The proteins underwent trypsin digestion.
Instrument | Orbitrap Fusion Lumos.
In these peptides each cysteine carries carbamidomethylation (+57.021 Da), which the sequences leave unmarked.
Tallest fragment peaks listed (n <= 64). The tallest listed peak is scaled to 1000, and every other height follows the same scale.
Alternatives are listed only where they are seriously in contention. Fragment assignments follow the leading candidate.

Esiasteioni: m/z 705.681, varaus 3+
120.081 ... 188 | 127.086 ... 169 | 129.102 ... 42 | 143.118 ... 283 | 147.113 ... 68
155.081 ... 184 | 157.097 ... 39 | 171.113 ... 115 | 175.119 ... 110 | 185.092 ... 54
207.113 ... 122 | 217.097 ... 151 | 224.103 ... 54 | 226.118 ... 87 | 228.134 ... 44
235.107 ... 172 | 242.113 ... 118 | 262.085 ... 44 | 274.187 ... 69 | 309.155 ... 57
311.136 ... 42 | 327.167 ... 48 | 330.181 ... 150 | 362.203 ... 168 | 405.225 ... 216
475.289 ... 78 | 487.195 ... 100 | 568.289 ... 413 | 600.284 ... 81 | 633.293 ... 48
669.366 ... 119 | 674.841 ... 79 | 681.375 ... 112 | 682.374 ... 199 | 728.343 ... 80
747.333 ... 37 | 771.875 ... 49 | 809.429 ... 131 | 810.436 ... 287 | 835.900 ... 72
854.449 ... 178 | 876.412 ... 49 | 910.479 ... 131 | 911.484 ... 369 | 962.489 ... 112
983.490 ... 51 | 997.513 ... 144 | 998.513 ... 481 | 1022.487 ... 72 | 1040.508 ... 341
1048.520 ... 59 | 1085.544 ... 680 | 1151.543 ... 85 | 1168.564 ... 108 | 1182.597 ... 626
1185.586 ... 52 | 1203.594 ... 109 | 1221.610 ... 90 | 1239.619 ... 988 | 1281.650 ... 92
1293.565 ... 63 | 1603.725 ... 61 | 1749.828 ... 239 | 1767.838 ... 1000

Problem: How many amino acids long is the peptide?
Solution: The peptide is 20 residues long.

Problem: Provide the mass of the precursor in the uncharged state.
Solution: 2114.021 Da, calculated as (m/z − 1.00728) × 3.

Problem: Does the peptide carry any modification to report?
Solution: Nope.

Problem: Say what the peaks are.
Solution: 147.113 y1 | 362.203 y3 | 475.289 y4 | 669.366 y6 | 854.449 y8 | 983.490 y9 | 1040.508 y10 | 1168.564 y11 | 1281.650 y12 | 771.875 y14++ | 835.900 y16++ | 1767.838 y17 | 235.107 b2 | 129.102 y1-H2O | 1022.487 y10-H2O | 1151.543 y11-NH3 | 1749.828 y17-H2O | 217.097 b2-H2O | 330.181 b3-H2O | 207.113 a2 | 226.118 internal-PGA | 327.167 internal-PGAT | 487.195 internal-PGATC | 600.284 internal-PGATCL | 120.081 immonium F

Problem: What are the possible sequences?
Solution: FSLPGATCLQGEGQGHLSQK, 99%

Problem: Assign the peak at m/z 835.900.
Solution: Peak at m/z 835.900, assigned y16++: the last 16 residues (GATCLQGEGQGHLSQK), charge 2+.

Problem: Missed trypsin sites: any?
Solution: Zero missed sites.

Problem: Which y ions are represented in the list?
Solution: y1, y3, y4, y6, y8, y9, y10, y11, y12, y14, y16 and y17.